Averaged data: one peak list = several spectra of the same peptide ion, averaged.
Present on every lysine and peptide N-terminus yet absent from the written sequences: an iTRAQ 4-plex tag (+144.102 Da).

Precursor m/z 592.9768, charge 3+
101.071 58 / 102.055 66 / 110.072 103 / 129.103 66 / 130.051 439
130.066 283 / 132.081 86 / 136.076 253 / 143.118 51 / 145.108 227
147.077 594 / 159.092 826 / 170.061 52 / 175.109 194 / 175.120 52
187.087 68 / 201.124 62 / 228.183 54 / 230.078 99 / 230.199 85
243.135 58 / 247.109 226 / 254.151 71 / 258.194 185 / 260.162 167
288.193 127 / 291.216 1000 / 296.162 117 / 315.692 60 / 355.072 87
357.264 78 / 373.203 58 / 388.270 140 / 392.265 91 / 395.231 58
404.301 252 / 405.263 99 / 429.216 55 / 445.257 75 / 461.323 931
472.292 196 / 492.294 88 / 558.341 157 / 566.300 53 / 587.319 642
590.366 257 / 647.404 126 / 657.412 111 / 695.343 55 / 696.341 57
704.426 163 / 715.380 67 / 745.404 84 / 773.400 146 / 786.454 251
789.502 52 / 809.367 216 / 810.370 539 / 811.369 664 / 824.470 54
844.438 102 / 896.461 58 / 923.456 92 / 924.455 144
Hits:
  IVDDWANDGWGLK, probability 99%
Mods: only the fixed ones
Calculated mass: 1775.9086 Da
Bonds covered: 11 of 12
Order taken from the database: N7-D8
Peaks accounted for: 291.216 = y1, 461.323 = y3, 159.092 = W immonium, 587.319 = b4, 404.301 = y2, 145.108 = cleaved tag, 472.292 = b3, 258.194 = b1, 704.426 = y5, 773.400 = b5, 647.404 = y4, 844.438 = b6, 230.199 = a1, 745.404 = a5, 357.264 = b2, 315.692 = y4-NH3++

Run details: Taxon: Plasmodium falciparum. Fragmentation used: HCD.